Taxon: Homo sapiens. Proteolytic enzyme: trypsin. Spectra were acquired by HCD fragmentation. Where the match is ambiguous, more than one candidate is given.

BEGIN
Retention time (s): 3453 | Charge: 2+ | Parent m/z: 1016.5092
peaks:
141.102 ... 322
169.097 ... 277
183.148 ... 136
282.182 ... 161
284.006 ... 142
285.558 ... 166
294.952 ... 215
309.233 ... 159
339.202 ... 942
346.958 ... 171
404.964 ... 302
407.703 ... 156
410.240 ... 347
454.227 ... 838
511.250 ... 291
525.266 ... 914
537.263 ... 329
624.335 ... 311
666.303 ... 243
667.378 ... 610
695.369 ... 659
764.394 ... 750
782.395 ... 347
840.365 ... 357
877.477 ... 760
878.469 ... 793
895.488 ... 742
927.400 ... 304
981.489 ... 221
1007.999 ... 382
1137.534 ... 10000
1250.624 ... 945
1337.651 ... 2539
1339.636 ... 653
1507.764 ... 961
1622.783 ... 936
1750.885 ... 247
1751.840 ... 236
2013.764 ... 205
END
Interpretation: APLQN[Deamidated]GLSIPLSSSESSSTR (firm, 99%)
Chemical formula: C84H142N24O34
Mass error: -4.0 ppm
Matched intensity: 90%
Bond coverage: 11 of 19
Observed mass: 2031.004 Da
Stretches of unproven order: A1-P2, G6-L7, P10-L11, S16-R20
Fragment annotation:
- 141.102: a2
- 169.097: b2
- 282.182: b3
- 339.202: internal-PLQ
- 410.240: b4
- 454.227: internal-PLQN[Deamidated]
- 511.250: internal-PLQN[Deamidated]G
- 525.266: b5
- 537.263: y5
- 624.335: internal-PLQN[Deamidated]GL
- 666.303: y6
- 667.378: a7
- 695.369: b7
- 764.394: b8-18
- 782.395: b8
- 840.365: y8
- 877.477: b9-18
- 878.469: b9-17
- 895.488: b9
- 927.400: y9
- 1007.999: parent-17^2
- 1137.534: y11
- 1250.624: y12
- 1337.651: y13
- 1507.764: y15
- 1622.783: y16